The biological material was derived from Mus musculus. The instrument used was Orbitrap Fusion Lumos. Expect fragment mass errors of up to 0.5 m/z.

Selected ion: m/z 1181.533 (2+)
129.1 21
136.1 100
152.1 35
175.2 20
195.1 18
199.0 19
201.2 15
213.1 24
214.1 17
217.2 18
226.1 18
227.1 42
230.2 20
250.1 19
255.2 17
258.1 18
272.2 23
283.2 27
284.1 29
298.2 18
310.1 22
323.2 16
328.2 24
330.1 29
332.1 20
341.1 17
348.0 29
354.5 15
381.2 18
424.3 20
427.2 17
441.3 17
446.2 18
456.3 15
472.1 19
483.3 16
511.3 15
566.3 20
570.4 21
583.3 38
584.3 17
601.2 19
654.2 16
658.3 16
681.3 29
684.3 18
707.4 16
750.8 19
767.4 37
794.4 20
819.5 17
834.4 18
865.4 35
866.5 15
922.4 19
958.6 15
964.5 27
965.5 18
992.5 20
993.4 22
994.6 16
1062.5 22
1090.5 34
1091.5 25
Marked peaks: no assignments
Match: unknown
Precursor neutral mass: 2361.051 Da